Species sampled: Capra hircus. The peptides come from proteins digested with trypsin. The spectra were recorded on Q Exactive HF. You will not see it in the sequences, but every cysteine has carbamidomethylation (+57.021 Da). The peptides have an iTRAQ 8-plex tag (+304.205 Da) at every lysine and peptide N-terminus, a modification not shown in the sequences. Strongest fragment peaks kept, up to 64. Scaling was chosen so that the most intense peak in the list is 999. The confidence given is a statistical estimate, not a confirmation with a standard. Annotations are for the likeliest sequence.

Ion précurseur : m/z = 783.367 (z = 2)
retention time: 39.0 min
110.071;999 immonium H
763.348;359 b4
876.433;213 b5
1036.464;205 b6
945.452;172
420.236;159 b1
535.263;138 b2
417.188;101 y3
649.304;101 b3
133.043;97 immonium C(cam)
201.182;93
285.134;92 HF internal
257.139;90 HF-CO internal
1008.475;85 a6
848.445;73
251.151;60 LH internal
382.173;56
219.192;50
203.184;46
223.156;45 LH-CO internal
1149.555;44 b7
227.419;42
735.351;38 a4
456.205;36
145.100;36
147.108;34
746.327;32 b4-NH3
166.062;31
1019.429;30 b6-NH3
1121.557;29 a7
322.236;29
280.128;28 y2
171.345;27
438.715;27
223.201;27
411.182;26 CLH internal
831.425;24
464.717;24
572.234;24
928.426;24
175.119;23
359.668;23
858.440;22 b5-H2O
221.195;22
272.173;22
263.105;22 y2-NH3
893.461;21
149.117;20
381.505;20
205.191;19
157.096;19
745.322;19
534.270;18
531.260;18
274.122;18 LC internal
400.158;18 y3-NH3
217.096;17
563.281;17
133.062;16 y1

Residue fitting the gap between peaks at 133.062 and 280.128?
They sit 147.066 apart, and that matches phenylalanine (F) (residue mass 147.068).

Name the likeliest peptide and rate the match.
DDNNLCLHFN
Est. probability: 99%
Next best: none close

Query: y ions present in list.
y1, y2 and y3.

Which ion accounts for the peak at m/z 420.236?
m/z 420.236 = b1; the first residue (D), charge 1+.

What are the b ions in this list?
b1, b2, b3, b4, b5, b6 and b7.